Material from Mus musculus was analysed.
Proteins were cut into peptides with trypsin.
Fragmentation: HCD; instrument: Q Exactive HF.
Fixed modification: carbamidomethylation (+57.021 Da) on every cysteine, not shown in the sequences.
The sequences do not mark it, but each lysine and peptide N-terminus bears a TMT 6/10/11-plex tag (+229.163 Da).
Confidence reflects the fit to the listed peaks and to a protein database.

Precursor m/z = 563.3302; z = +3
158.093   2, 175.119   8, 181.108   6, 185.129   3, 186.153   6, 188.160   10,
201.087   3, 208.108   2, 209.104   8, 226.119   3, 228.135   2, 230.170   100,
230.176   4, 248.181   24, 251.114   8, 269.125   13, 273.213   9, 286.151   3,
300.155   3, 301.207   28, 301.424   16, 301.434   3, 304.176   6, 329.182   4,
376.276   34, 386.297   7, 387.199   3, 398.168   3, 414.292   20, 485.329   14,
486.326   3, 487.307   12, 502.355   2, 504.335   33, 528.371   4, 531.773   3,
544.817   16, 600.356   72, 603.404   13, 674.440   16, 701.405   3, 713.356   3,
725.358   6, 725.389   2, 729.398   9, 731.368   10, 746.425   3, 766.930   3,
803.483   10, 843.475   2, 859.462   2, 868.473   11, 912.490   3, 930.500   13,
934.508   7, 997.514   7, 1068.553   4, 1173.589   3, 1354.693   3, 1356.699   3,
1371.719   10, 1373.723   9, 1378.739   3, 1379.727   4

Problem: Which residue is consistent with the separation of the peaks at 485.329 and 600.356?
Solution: For a gap of 115.027, the match is aspartate (D), with residue mass 115.027.

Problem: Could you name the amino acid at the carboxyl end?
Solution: It is lysine (K).

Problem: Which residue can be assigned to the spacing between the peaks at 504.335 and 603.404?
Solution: Here the gap is 99.069, a match for valine (V) with its residue mass of 99.068.

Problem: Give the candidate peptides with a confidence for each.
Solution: {"ALADEREAVQK": "99%"}

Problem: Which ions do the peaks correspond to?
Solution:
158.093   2 ?, 175.119   8 ?, 181.108   6 ?, 185.129   3 LA internal, 186.153   6 ?, 188.160   10 ?,
201.087   3 EA internal, 208.108   2 ?, 209.104   8 ?, 226.119   3 ?, 228.135   2 VQ internal, 230.170   100 cleaved tag,
230.176   4 ?, 248.181   24 ?, 251.114   8 ?, 269.125   13 ?, 273.213   9 a1, 286.151   3 ER internal,
300.155   3 LAD internal, 301.207   28 b1, 301.424   16 ?, 301.434   3 ?, 304.176   6 ?, 329.182   4 ?,
376.276   34 y1, 386.297   7 a2, 387.199   3 ?, 398.168   3 ?, 414.292   20 b2, 485.329   14 b3,
486.326   3 y2-H2O, 487.307   12 y2-NH3, 502.355   2 ?, 504.335   33 y2, 528.371   4 ?, 531.773   3 ?,
544.817   16 y7²⁺, 600.356   72 b4, 603.404   13 y3, 674.440   16 y4, 701.405   3 a5, 713.356   3 ?,
725.358   6 ?, 725.389   2 ?, 729.398   9 b5, 731.368   10 ?, 746.425   3 ?, 766.930   3 ?,
803.483   10 y5, 843.475   2 ?, 859.462   2 ?, 868.473   11 b6-NH3, 912.490   3 ?, 930.500   13 ?,
934.508   7 ?, 997.514   7 b7-NH3, 1068.553   4 b8-NH3, 1173.589   3 ?, 1354.693   3 ?, 1356.699   3 ?,
1371.719   10 ?, 1373.723   9 ?, 1378.739   3 ?, 1379.727   4 ?